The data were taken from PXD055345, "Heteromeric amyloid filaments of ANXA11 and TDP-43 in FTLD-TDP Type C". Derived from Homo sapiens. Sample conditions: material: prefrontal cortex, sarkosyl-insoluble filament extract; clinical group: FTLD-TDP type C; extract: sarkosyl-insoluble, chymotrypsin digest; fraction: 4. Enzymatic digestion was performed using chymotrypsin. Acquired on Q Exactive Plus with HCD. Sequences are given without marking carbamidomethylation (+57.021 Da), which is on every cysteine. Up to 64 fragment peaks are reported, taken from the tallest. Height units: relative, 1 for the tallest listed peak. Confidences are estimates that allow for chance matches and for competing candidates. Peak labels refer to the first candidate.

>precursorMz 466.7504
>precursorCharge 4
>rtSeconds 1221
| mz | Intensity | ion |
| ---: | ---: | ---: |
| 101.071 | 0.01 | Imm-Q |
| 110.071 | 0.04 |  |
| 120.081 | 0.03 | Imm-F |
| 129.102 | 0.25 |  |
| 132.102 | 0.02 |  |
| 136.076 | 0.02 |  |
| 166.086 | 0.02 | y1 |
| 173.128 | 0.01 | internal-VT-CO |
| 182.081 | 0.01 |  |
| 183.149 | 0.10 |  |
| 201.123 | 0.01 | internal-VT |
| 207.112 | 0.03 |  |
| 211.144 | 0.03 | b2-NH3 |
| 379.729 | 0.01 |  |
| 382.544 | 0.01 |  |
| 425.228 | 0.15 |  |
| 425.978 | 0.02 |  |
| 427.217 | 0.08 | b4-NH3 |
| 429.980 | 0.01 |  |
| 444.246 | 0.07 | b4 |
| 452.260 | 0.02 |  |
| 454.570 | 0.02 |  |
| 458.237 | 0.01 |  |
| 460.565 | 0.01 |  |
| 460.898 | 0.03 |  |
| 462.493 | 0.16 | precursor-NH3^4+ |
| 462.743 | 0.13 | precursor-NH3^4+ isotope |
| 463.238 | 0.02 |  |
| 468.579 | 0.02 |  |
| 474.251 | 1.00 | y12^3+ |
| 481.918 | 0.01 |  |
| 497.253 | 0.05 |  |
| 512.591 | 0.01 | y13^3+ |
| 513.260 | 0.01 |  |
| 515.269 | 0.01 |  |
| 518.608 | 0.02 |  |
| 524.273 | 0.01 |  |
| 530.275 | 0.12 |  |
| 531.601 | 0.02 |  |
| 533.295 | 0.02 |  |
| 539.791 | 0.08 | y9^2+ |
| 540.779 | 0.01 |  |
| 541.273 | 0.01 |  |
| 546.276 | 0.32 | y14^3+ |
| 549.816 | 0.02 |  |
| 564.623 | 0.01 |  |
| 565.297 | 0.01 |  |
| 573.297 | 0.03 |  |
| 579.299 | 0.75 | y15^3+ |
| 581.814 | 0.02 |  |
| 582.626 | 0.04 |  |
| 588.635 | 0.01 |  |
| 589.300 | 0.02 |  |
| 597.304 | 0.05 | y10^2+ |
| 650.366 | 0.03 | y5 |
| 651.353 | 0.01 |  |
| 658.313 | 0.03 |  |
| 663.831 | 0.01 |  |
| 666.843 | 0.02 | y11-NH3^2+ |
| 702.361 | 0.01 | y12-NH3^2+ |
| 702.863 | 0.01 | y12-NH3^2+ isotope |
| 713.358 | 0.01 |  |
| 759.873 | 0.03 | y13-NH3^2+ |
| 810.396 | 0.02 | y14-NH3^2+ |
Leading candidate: KVTDARDGQSRTVRQF, probability 99%
Mass error: +0.7 ppm
Bond coverage: 8 of 15
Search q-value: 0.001
Stretches of unproven order: A5-R6, G8-R11, T12-Q15